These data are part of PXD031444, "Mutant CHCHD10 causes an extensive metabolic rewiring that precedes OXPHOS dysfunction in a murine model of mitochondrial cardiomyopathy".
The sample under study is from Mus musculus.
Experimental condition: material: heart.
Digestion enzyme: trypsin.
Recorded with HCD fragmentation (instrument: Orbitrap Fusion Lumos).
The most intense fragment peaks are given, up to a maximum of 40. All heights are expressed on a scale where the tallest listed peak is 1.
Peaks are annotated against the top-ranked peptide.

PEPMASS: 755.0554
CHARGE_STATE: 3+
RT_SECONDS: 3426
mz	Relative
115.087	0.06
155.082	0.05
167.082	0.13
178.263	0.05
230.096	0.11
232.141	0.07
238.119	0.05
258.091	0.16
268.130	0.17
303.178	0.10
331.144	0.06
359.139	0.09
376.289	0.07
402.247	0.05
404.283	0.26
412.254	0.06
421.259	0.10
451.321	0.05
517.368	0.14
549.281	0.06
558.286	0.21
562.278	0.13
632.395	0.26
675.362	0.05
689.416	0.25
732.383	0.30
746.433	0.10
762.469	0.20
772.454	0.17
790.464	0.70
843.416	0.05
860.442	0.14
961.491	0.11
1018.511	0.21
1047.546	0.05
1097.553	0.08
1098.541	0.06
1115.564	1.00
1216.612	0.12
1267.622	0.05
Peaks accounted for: y2 = 232.14, y3 = 303.18, y4 = 402.25, y5 = 562.28, y6 = 675.36, y7 = 732.38, y8 = 860.44, y9 = 961.49, y10 = 1018.51, y11 = 1115.56, y11++ = 558.29, y12 = 1216.61, b1 = 404.28, b2 = 517.37, b3 = 632.40, b4 = 689.42, b5 = 790.46, b7 = 1047.55, y8-NH3 = 843.42, y11-H2O = 1097.55, y11-NH3 = 1098.54, y11-H2O++ = 549.28, b5-H2O = 772.45, a1 = 376.29, a5 = 762.47, int PG = 155.08, int PC(cam)-CO = 230.10, int PC(cam) = 258.09, int GLC(cam) = 331.14, int TPC(cam) = 359.14
Best candidate: (tmtpro)-VLDGTPC(cam)TPGTQGLC(cam)VAGR, probability 99%
Elemental formula: C88[13C]7H160N26[15N]2O31S2
Intensity explained: 87%
Taxon: Mus musculus
Measured neutral mass: 2262.144 Da
Residues whose order the peaks leave open: P6-C7, G18-R19